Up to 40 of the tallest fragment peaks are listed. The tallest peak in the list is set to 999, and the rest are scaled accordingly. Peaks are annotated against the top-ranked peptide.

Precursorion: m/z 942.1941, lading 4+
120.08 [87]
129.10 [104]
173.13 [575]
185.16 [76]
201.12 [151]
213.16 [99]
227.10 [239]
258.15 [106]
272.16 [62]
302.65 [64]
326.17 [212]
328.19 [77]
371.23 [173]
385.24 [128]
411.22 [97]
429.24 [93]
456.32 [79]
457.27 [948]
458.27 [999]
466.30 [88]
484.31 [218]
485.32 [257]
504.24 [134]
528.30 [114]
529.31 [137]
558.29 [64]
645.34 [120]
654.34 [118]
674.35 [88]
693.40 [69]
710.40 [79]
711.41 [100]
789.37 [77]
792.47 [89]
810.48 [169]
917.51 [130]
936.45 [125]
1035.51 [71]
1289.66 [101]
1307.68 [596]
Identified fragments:
| m/z | ion |
|---|---|
| 173.13 | a2 |
| 201.12 | b2 |
| 504.24 | y5 |
| 936.45 | y9 |
| 258.15 | b3 |
| 129.10 | y1-H2O |
| 674.35 | y7 |
| 120.08 | immonium F |
| 789.37 | y8 |
| 1035.51 | y10 |
Best candidate: SLGADVAIDYTKENFEDMPEKYDVVFDAVGQGDK, probability 0.60
Measured neutral mass: 3764.747 Da

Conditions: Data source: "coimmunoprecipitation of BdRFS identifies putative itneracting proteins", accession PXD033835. Source organism: Brachypodium distachyon. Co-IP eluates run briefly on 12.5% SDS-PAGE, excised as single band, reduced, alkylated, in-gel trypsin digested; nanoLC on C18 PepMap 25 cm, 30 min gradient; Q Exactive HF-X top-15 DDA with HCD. Sample details: material: leaf; health: healthy; extract: co-immunoprecipitation eluate, in-gel trypsin digest. Digestion of the proteins employed trypsin. Fragmentation by HCD.